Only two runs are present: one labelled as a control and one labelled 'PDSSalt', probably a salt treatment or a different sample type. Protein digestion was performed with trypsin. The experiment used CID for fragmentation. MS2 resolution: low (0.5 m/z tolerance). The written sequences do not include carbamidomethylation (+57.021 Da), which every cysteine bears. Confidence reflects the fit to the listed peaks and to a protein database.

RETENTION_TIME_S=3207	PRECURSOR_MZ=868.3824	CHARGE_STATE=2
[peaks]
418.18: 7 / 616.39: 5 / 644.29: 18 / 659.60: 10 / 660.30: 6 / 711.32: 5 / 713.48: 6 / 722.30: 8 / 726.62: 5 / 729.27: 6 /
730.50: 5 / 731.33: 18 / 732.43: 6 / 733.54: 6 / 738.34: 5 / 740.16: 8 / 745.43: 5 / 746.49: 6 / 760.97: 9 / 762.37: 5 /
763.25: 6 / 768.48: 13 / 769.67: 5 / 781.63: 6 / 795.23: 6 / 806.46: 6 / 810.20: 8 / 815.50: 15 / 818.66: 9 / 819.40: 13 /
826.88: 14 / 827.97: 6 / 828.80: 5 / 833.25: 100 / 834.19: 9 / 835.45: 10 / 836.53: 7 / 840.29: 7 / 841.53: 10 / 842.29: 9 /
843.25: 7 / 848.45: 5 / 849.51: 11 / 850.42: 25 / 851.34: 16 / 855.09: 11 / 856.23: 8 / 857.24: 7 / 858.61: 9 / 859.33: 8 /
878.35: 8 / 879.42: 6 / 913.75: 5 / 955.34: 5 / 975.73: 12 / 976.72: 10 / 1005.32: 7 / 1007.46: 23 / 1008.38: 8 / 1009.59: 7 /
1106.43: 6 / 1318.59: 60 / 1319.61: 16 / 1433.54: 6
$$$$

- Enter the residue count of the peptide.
  Residues: 16.

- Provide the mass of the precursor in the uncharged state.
  Taking the proton mass 1.00728 off the m/z and then multiplying by 2 gives 1734.750 Da.

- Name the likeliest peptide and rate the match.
  SLGCPDVEFSPEDAGR
Reliability: 99%

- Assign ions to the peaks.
  644.29 y6, 711.32 b7-H2O, 729.27 b7, 731.33 y7, 732.43 y7 isotope, 768.48 y14++, 840.29 b8-H2O, 859.33 p-H2O++, 878.35 y8, 879.42 y8 isotope, 1005.32 b9, 1007.46 y9, 1008.38 y9 isotope, 1106.43 y10, 1318.59 y12, 1319.61 y12 isotope, 1433.54 b13

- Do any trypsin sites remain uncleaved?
  No missed cleavages.

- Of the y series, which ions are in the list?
  y6, y7, y8, y9, y10, y12 and y14.

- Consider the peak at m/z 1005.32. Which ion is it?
  m/z 1005.32 represents b9, namely the first 9 residues (SLGCPDVEF), charge 1+.

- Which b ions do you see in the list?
  b7, b9 and b13.